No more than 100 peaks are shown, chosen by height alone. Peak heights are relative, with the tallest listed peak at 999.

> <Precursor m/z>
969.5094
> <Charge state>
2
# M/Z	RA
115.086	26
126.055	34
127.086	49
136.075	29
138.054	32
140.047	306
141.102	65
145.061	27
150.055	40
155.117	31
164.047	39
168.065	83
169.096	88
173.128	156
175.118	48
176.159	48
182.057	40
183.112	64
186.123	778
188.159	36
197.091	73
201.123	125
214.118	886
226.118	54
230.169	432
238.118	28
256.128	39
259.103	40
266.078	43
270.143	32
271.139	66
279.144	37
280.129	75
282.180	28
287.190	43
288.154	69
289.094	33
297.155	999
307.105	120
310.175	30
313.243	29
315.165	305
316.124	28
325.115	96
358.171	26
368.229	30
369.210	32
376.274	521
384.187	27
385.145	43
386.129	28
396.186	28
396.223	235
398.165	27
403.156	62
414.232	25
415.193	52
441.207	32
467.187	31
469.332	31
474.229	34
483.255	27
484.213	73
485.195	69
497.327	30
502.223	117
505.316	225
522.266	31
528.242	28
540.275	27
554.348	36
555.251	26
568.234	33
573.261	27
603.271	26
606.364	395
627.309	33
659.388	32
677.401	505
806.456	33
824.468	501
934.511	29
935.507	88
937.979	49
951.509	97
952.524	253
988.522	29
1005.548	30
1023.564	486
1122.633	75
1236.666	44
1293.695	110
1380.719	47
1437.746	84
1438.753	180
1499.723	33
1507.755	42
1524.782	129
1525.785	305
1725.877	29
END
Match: NVTVSGSGNVAQFATEK[TMT6plex]
Reliability: 0.99
PTMs: a TMT 6/10/11-plex tag on K17 | Elemental formula: C80[13C]4H137N22[15N]O29 | Calculated mass: 1937.0057 Da | Intensity explained: 71% | Bond coverage: 15 of 16 | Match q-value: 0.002 | From protein: Glutamate dehydrogenase (NEMVEDRAFT_v1g227888, A7RFX2) | Position in protein: 240-256 | Order not shown by the fragments: N1-V2
Ions assigned: [(376.274, "y(1)"), (505.316, "y(2)"), (606.364, "y(3)"), (677.401, "y(4)"), (824.468, "y(5)"), (952.524, "y(6)"), (1023.564, "y(7)"), (1122.633, "y(8)"), (1236.666, "y(9)"), (1293.695, "y(10)"), (1380.719, "y(11)"), (1437.746, "y(12)"), (1524.782, "y(13)"), (214.118, "b(2)"), (315.165, "b(3)"), (414.232, "b(4)"), (659.388, "y(4)-18"), (806.456, "y(5)-18"), (934.511, "y(6)-18"), (935.507, "y(6)-17"), (1005.548, "y(7)-18"), (1507.755, "y(13)-17"), (197.091, "b(2)-17"), (297.155, "b(3)-18"), (396.223, "b(4)-18"), (483.255, "b(5)-18"), (540.275, "b(6)-18"), (627.309, "b(7)-18"), (186.123, "a(2)"), (145.061, "internal SG"), (173.128, "internal VT-28"), (183.112, "internal VT-18"), (201.123, "internal VT"), (259.103, "internal SGN"), (270.143, "internal TVS-18"), (271.139, "internal GNV"), (288.154, "internal TVS"), (316.124, "internal GSGN"), (358.171, "internal SGNV"), (230.169, "whole tag")]

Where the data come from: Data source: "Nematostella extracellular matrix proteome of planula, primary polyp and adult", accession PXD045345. Sampled organism(s): Nematostella vectensis. Sample conditions: material: decellularized mesoglea (extracellular matrix). Protein cleavage by trypsin. Measurements were performed with Q Exactive as the instrument.